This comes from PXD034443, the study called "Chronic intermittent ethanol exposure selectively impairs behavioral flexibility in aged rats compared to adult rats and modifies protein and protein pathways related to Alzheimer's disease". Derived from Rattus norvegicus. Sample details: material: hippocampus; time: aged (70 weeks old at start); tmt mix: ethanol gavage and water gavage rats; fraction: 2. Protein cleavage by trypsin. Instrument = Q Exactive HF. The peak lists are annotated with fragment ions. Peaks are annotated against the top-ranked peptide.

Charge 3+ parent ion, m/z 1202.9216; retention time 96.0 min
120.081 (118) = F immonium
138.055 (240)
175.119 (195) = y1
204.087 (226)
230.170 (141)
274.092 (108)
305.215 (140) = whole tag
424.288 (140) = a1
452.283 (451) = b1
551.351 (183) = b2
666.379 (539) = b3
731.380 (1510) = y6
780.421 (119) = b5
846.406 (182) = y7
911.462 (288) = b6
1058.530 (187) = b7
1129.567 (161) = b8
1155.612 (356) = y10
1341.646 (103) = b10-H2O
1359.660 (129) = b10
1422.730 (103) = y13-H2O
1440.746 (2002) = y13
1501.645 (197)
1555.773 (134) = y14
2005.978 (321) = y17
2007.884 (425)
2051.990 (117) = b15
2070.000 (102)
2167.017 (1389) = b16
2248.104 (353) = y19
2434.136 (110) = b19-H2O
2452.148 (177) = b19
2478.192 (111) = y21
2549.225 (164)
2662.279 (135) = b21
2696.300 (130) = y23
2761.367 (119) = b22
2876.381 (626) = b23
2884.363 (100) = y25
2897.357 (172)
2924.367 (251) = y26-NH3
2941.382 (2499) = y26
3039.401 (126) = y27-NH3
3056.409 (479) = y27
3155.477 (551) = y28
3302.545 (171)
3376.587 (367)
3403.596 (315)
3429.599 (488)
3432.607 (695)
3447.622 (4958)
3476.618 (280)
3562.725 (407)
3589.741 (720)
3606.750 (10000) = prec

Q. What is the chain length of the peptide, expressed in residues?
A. 29 amino acid residues.

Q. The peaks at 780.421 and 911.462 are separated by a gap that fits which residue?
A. gap=131.041; residue=methionine (M); residue mass=131.040

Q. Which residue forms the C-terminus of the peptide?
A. Arginine, R.

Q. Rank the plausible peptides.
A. [+304.2071]-FVDGGMFATELEYMRDPSTPLVDLNSNQR
Match probability: 0.99
Lower-ranked matches: none in contention

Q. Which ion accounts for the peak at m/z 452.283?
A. Ion: b1. m/z: 452.283. Corresponds to the first residue (F), charge 1+.

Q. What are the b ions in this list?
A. b1, b2, b3, b5, b6, b7, b8, b10, b15, b16, b19, b21, b22 and b23.

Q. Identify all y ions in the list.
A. y1, y6, y7, y10, y13, y14, y17, y19, y21, y23, y25, y26, y27 and y28.

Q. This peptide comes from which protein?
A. Phosphoinositide 3-kinase regulatory subunit 4 (Pik3r4, P0C0R5), residues 202 to 230.